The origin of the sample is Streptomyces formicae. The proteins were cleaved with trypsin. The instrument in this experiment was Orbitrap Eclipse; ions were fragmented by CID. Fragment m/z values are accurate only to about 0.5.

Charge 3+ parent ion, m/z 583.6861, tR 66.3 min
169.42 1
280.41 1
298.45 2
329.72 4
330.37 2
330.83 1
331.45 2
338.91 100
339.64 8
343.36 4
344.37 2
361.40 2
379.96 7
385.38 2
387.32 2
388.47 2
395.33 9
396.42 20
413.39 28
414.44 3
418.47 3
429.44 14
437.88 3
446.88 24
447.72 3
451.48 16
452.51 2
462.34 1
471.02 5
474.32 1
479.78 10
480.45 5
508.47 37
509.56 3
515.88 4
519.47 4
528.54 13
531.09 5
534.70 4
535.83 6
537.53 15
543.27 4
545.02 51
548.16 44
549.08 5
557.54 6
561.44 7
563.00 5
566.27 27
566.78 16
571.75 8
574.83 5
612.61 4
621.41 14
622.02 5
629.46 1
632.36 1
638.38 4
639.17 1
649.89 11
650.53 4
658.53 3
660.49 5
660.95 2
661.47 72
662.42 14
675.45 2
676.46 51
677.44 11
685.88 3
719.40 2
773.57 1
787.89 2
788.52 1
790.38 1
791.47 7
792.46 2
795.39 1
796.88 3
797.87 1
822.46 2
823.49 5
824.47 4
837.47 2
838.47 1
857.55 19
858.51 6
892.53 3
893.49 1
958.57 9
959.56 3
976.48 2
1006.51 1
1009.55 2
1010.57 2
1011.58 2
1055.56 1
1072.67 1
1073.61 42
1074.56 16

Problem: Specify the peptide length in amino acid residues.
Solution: 12 residues.

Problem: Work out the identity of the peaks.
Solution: y1 +K(+304.21) (451.48) | y2 +G (508.47) | y4 +PA (676.46) | y4++ (338.91) | y5 +D (791.47) | y5++ (396.42) | y6 +T (892.53) | y6++ (446.88) | y8++ +PV (545.02) | b1 +(+304.21)-I (418.47) | b4 +SGV (661.47) | b6 +PV (857.55) | b6++ (429.44) | b7 +T (958.57) | b7++ (479.78) | b8 +D (1073.61) | b8++ (537.53) | b10++ +PA (621.41) | b11++ +G (649.89) | y3-H2O (561.44) | b8-H2O++ (528.54) | y1 M+1 (452.51) | y2 M+1 (509.56) | b4 M+1 (662.42) | y4 M+1 (677.44) | y5 M+1 (792.46) | b6 M+1 (858.51) | y6 M+1 (893.49) | b7 M+1 (959.56) | b8 M+1 (1074.56)

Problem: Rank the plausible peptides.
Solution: {"(+304.21)-ISGVPVTDPAGK(+304.21)": "99%"}